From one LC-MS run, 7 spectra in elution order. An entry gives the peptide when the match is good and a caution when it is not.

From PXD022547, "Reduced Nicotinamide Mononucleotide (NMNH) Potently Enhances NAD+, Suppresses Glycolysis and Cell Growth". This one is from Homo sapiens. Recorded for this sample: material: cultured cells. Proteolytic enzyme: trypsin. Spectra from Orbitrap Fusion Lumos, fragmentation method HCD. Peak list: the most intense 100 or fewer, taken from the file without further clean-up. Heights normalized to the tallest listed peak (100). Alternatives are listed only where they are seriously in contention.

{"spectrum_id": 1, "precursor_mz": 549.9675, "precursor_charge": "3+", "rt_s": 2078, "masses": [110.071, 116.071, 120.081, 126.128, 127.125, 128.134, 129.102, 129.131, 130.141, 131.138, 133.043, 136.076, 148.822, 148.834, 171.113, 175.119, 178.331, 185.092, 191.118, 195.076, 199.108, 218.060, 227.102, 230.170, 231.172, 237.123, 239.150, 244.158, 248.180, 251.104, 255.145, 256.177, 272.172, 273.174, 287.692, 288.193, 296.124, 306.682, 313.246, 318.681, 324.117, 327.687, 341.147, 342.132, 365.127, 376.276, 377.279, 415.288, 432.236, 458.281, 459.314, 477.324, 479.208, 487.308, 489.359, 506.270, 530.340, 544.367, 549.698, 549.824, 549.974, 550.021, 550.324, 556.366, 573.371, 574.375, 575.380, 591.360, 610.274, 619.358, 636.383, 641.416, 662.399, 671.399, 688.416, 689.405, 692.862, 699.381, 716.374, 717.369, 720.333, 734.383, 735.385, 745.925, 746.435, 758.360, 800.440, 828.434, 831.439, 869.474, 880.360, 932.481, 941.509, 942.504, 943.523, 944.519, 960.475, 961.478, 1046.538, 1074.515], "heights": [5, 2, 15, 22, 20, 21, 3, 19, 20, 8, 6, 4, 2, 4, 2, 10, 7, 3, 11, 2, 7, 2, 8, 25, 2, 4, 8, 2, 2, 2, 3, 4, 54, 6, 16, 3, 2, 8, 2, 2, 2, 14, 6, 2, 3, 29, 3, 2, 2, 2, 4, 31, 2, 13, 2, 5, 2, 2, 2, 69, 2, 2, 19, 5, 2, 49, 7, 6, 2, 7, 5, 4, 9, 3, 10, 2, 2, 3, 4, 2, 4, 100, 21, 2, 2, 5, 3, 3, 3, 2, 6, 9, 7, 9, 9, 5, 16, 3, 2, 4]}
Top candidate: VRYSLDPENPTK[+229.1629] (0.99)
Theoretical neutral mass: 1646.8831 Da
Precursor error: -1.5 ppm
Intensity explained: 60%
Species: Homo sapiens
Precursor neutral mass: 1646.881 Da
Labelled peaks: b_2-17^2+ (120.08), tag reporter (126.13), tag reporter (127.13), tag reporter (128.13), tag reporter (129.13), tag reporter (130.14), tag reporter (131.14), immonium Y (136.08), int PT-28 (171.11), int PT (199.11), int PE (227.10), tag ion (230.17), tag ion 13C (231.17), b_2-17 (239.15), int YS (251.10), b_2 (256.18), y_3^2+ (287.69), y_3^2+ 13C (288.19), int DPE-18 (324.12), int PEN (341.15), int DPE (342.13), y_1 (376.28), y_1 13C (377.28), y_2-18 (459.31), y_2 (477.32), b_4 (506.27), y_3-18 (556.37), y_3 (574.38), y_3 13C (575.38), a_5 (591.36), b_5 (619.36), y_4-17 (671.40), y_4 (688.42), b_6-18 (716.37), b_6 (734.38), b_6 13C (735.39), y_5-17 (800.44), b_7 (831.44), a_8 (932.48), b_8 (960.48), b_8 13C (961.48), b_9 (1074.52)

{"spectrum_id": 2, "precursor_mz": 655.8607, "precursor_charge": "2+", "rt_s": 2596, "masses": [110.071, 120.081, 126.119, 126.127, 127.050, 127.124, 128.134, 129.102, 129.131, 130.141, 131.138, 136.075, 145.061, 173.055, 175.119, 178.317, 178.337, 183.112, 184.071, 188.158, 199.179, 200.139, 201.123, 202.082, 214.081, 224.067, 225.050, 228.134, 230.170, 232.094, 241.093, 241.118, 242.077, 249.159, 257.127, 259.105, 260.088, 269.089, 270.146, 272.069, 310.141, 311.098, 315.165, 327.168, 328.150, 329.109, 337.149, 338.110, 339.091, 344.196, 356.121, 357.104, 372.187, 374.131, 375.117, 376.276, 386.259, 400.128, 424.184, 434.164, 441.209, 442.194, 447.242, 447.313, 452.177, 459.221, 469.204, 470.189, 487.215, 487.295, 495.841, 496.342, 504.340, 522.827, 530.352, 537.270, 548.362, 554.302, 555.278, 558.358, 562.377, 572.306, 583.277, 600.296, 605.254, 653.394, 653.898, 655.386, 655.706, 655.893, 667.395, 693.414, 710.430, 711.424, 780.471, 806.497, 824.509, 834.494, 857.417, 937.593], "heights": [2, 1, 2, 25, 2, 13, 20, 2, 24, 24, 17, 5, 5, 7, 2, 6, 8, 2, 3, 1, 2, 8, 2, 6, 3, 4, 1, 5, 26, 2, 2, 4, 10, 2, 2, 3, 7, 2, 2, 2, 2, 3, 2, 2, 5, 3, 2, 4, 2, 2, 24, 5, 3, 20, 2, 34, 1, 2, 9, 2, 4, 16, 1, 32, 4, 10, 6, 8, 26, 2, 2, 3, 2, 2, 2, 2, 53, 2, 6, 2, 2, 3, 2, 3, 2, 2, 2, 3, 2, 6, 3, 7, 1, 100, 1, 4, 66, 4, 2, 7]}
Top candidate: DGSNIIYTAK[+229.1629] (0.99)
Theoretical neutral mass: 1309.7081 Da
Precursor error: -0.9 ppm
Intensity explained: 79%
Species: Homo sapiens
Precursor neutral mass: 1309.707 Da
Labelled peaks: tag reporter (126.12), tag reporter (126.13), tag reporter (127.12), tag reporter (128.13), tag reporter (129.13), tag reporter (130.14), tag reporter (131.14), immonium Y (136.08), a_2 (145.06), b_2 (173.06), int SN-18 (184.07), int NI-28 (200.14), int SN (202.08), int NI (228.13), tag ion (230.17), a_3 (232.09), int GSN-18 (241.09), b_3-18 (242.08), int GSN (259.11), b_3 (260.09), int SNI (315.17), b_4-18 (356.12), b_4-17 (357.10), int GSNI (372.19), b_4 (374.13), y_1 (376.28), y_2 (447.31), a_5 (459.22), b_5-18 (469.20), b_5-17 (470.19), b_5 (487.22), y_3-18 (530.35), y_3 (548.36), a_6 (572.31), b_6-17 (583.28), b_6 (600.30), y_4-18 (693.41), y_4 (711.42), y_5-18 (806.50), y_5 (824.51), y_6 (937.59)

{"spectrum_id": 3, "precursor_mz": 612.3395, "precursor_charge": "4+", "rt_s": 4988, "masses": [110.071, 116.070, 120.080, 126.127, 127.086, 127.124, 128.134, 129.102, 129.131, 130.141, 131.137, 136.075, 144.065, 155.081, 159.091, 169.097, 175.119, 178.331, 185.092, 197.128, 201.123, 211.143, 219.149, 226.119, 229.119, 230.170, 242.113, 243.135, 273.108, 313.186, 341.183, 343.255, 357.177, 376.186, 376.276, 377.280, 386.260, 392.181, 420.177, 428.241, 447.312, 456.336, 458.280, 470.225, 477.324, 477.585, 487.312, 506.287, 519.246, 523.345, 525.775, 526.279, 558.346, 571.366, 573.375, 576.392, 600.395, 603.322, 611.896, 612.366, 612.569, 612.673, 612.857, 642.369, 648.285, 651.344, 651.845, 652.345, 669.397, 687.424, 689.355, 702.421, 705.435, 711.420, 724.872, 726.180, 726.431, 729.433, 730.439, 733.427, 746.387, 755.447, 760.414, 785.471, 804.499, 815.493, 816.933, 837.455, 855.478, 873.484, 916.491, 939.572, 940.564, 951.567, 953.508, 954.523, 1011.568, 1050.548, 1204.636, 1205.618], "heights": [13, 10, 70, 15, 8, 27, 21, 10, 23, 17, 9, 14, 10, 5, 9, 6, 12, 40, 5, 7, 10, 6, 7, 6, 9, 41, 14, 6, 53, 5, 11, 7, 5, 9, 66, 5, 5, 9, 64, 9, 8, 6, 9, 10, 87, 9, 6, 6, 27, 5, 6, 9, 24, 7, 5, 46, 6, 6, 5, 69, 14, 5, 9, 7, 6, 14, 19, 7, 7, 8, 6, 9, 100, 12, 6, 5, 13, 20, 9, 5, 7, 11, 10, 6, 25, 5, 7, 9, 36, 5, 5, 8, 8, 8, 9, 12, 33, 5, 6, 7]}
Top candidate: not identified
Precursor neutral mass: 2445.329 Da

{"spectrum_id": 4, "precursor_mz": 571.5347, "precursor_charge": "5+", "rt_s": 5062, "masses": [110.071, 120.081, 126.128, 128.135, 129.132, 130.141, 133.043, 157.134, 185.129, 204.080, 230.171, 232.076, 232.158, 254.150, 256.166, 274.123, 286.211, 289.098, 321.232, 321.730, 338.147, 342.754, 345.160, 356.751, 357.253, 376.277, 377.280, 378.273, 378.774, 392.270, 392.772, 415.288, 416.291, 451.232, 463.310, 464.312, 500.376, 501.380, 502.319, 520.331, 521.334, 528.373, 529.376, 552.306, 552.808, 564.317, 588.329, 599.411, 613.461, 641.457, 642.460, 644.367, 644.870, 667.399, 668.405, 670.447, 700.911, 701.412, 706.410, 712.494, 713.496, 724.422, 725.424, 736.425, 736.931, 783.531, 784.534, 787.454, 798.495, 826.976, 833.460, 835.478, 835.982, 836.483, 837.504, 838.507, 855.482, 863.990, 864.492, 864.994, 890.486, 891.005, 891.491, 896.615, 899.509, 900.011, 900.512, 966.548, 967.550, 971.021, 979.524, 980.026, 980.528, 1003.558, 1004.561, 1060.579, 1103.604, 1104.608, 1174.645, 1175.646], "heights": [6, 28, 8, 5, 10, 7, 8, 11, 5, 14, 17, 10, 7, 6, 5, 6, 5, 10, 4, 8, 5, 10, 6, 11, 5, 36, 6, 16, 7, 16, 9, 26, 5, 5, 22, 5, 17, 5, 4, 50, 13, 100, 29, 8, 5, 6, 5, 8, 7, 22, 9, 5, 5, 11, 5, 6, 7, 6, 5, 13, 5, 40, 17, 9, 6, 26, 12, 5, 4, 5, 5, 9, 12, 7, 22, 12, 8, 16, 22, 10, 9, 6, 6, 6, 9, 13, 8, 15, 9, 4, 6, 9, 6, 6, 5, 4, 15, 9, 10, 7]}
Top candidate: K[+229.1629]GLIAAIC[+57.0215]AGPTALLAHEIGFGSK[+229.1629] (0.99)
Theoretical neutral mass: 2852.6352 Da
Precursor error: +0.7 ppm
Intensity explained: 88%
Species: Homo sapiens
Precursor neutral mass: 2852.637 Da
Labelled peaks: immonium H (110.07), immonium F (120.08), tag reporter (126.13), tag reporter (128.14), tag reporter (129.13), tag reporter (130.14), immonium C(cam) (133.04), int IA-28 (157.13), int IA (185.13), int C[+57.0215]A-28 (204.08), tag ion (230.17), int C[+57.0215]A (232.08), y_2^2+ (232.16), int IAA (256.17), int IC[+57.0215] (274.12), int C[+57.0215]AG (289.10), b_4^2+ (321.23), int AHE (338.15), int AIC[+57.0215] (345.16), b_5^2+ (356.75), b_5^2+ 13C (357.25), y_1 (376.28), y_1 13C (377.28), b_6^2+ (392.27), b_6^2+ 13C (392.77), b_2 (415.29), b_2 13C (416.29), int LAHE (451.23), y_2 (463.31), y_2 13C (464.31), a_3 (500.38), a_3 13C (501.38), y_3-18 (502.32), y_3 (520.33), y_3 13C (521.33), b_3 (528.37), b_3 13C (529.38), y_8^2+ (552.31), y_8^2+ 13C (552.81), a_4 (613.46), b_4 (641.46), b_4 13C (642.46), y_10^2+ (644.37), y_10^2+ 13C (644.87), y_4 (667.40), y_4 13C (668.41), y_11^2+ (700.91), y_11^2+ 13C (701.41), y_5-18 (706.41), b_5 (712.49), b_5 13C (713.50), y_5 (724.42), y_5 13C (725.42), y_12^2+ (736.43), y_12^2+ 13C (736.93), b_6 (783.53), b_6 13C (784.53), y_14^2+ (835.48), y_14^2+ 13C (835.98), y_14^2+ 13C2 (836.48), y_6 (837.50), y_6 13C (838.51), y_15-17^2+ (855.48), y_15^2+ (863.99), y_15^2+ 13C (864.49), y_15^2+ 13C2 (864.99), b_7 (896.62), y_16^2+ (899.51), y_16^2+ 13C (900.01), y_16^2+ 13C2 (900.51), y_7 (966.55), y_7 13C (967.55), y_17^2+ (979.52), y_17^2+ 13C (980.03), y_17^2+ 13C2 (980.53), y_8 (1103.60), y_8 13C (1104.61), y_9 (1174.65), y_9 13C (1175.65)

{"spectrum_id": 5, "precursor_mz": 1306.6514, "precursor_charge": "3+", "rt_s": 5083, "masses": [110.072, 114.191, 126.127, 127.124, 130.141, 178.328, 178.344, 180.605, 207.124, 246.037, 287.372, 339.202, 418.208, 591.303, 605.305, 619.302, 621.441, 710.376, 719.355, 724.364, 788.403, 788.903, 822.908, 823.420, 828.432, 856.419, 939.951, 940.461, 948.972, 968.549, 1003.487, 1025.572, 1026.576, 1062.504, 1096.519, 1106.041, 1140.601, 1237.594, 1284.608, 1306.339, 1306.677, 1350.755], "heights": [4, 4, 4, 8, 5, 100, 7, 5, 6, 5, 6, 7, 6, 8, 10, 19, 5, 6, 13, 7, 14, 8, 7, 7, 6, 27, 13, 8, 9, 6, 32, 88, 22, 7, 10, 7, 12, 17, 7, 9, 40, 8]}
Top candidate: [+229.1629]-MTEQHFPHPIQSFSPESMPEPLN[+0.9840]GPINILGEGR via the M+1 peak (0.85)
Theoretical neutral mass: 3915.9127 Da
Intensity explained: 59%
Species: Homo sapiens
Precursor neutral mass: 3916.932 Da (M+1 peak)
Labelled peaks: immonium H (110.07), tag reporter (126.13), tag reporter (127.12), tag reporter (130.14), int PIQ (339.20), y_4 (418.21), b_3 (591.30), b_8^2+ (619.30), b_4 (719.36), b_10^2+ (724.36), b_11^2+ (788.40), b_11^2+ 13C (788.90), b_12-18^2+ (822.91), b_5 (856.42), b_14-18^2+ (939.95), b_14^2+ (948.97), y_9 (968.55), b_6 (1003.49), y_10 (1025.57), y_10 13C (1026.58), b_17-18^2+ (1096.52), y_11 (1140.60), b_8 (1237.59), y_13 (1350.76)

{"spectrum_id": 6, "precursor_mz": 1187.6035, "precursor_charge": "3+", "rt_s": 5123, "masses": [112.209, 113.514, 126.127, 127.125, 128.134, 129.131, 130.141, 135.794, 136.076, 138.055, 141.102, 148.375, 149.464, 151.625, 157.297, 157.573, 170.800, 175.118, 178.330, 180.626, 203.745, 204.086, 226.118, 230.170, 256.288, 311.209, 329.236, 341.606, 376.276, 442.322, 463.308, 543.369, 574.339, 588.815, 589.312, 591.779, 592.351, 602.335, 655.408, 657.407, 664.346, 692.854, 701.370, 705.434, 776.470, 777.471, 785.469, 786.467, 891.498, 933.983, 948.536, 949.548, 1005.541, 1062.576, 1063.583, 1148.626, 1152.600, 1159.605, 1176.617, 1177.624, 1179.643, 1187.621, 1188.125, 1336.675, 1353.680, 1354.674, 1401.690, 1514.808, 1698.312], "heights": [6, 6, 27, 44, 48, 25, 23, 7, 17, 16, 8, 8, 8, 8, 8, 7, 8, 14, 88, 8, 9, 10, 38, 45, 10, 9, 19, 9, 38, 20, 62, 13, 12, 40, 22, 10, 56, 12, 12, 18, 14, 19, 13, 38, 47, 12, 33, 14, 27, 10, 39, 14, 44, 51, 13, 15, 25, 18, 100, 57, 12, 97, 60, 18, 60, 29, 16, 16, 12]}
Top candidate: [+229.1629]-VITNQYNNPAGLYSSENISNFNN[+0.9840]ALESK[+229.1629] (0.98)
Theoretical neutral mass: 3559.7837 Da
Precursor error: +1.4 ppm
Intensity explained: 65%
Species: Homo sapiens
Precursor neutral mass: 3559.789 Da
Labelled peaks: tag reporter (126.13), tag reporter (127.13), tag reporter (128.13), tag reporter (129.13), tag reporter (130.14), immonium Y (136.08), int PAG (226.12), tag ion (230.17), b_1 (329.24), y_1 (376.28), b_2 (442.32), y_2 (463.31), b_3 (543.37), y_3-18 (574.34), y_3 (592.35), b_4 (657.41), y_4 (705.43), y_5 (776.47), y_5 13C (777.47), b_5 (785.47), b_5 13C (786.47), y_6 (891.50), b_6 (948.54), b_6 13C (949.55), y_7 (1005.54), b_7 (1062.58), b_7 13C (1063.58), a_8 (1148.63), y_8 (1152.60), b_8-17 (1159.61), b_8 (1176.62), b_8 13C (1177.62), y_10 (1353.68), y_10 13C (1354.67), b_12 (1514.81)

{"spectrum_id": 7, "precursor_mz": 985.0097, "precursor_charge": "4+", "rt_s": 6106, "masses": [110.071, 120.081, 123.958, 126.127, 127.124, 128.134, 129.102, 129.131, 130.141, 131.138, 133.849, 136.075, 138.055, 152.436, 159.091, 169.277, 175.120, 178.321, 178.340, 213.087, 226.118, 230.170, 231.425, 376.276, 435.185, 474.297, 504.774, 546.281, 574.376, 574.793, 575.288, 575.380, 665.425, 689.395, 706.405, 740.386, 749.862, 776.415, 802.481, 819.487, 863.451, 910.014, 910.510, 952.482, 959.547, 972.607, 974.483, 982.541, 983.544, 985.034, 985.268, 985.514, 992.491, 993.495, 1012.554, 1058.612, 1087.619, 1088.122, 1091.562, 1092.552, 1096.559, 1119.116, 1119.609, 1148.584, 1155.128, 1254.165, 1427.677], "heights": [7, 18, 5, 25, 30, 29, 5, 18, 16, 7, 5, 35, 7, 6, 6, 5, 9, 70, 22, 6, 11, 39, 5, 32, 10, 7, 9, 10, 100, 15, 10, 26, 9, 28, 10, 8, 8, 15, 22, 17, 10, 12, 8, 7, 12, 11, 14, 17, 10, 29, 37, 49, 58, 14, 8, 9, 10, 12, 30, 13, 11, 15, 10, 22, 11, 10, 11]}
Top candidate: [+229.1629]-IMQSSSEVGYDAMAGDFVNM[+15.9949]VEK[+229.1629]GIIDPTK[+229.1629] via the M+1 peak (0.98)
Theoretical neutral mass: 3934.9975 Da
Intensity explained: 58%
Species: Homo sapiens
Precursor neutral mass: 3936.010 Da (M+1 peak)
Labelled peaks: immonium F (120.08), tag reporter (126.13), tag reporter (127.12), tag reporter (128.13), tag reporter (129.13), tag reporter (130.14), tag reporter (131.14), immonium Y (136.08), int DP (213.09), tag ion (230.17), y_1 (376.28), int VGYD (435.19), b_2 (474.30), y_3 (574.38), y_3 13C (575.38), y_8^2+ (665.43), b_4 (689.40), b_5 (776.42), y_5 (802.48), b_6 (863.45), y_12^2+ (910.01), y_12^2+ 13C (910.51), y_13^2+ (959.55), y_7 (972.61), b_7-18 (974.48), b_7 (992.49), b_7 13C (993.50), b_8 (1091.56), y_16^2+ (1119.12), y_16^2+ 13C (1119.61), b_9 (1148.58)